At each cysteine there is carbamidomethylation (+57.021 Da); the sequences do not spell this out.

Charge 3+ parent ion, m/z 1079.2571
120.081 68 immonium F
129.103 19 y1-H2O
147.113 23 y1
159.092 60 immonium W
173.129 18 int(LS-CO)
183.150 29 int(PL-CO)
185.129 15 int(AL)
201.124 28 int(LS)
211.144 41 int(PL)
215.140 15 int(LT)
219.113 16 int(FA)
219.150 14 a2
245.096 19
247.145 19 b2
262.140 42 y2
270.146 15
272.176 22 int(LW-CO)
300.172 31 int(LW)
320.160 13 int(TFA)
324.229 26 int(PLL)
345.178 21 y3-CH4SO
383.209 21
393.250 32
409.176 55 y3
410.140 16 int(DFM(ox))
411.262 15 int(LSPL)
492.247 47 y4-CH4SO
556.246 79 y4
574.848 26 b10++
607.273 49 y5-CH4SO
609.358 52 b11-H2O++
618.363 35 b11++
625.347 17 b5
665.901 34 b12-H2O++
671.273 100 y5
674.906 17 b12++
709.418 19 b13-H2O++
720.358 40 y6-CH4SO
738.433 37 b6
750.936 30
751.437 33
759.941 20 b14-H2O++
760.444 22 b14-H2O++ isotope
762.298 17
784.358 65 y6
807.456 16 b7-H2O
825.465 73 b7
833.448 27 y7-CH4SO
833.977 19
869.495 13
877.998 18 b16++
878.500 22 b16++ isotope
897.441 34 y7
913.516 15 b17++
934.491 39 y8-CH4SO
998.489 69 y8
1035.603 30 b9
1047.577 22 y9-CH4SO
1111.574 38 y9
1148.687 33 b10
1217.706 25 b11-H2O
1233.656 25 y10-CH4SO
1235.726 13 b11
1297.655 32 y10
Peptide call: VFLQHLSPLLSLSTFAALWLTILDFM(ox)DK
P(correct): 0.99
Monoisotopic mass: 3234.7403 Da
Share of listed intensity explained: 90%
Cleavages seen: 20 of 27
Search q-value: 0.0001
Observed mass: 3234.749 Da
Order taken from the database: V1-F2, L3-H5, P8-L9, S13-A16

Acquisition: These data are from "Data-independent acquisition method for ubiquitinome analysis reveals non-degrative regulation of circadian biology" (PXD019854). The biological material was derived from Homo sapiens. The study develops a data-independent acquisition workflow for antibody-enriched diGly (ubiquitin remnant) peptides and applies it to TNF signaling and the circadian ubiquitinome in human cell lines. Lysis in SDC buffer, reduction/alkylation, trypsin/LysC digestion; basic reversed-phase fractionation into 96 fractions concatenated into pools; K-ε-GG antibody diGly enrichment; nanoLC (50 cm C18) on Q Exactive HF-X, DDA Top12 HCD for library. Recorded for this sample: strain: U2OS; material: cells; treatment: MG132 (proteasome inhibitor); dose: 10 µM; time: 4 h; medium: DMEM with 10% fetal bovine serum; extract: diGly (K-ε-GG) antibody enrichment; fraction: pool P2. The protease here was trypsin. Fragmentation | HCD.